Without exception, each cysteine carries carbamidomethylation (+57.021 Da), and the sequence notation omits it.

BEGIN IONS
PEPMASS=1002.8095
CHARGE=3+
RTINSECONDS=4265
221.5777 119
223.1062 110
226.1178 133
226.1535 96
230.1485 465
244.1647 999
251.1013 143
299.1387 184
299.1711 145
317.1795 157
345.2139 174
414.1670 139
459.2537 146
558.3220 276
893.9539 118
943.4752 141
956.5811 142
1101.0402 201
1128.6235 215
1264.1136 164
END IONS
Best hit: TKSYYYGEEVGYWN[Deamidated]HGDTALIVNTPK 60%; alternatively TKSYYYGEEVGYWNHGDTALIVNTPK via the M+1 peak 20%
Precursor neutral mass: 3005.407 Da
Peak labels, assuming the first:
y2: 244.1647
y3: 345.2139
y4: 459.2537
y5: 558.3220
y9: 956.5811
y11: 1128.6235
y16 2+: 893.9539
y17 2+: 943.4752
y20 2+: 1101.0402
y22 2+: 1264.1136
b2: 230.1485
b3: 317.1795
y2-H2O: 226.1535
b3-H2O: 299.1711
int(SY-CO): 223.1062
int(SY): 251.1013
int(SYY): 414.1670

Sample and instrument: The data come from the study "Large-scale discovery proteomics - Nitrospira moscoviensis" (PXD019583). The sample was sourced from Nitrospira moscoviensis. Conditions of this sample: run type: fraction series; strain: M-1; genome: NZ_CP011801.1; material: cells; medium: NOB mineral salts medium with nitrite; setting: membrane bioreactor, steady state; extract: soluble protein fraction, high pH reversed-phase fractionated; fraction: high pH fraction 6. Peptides were generated by digestion with trypsin. The instrument was Q Exactive.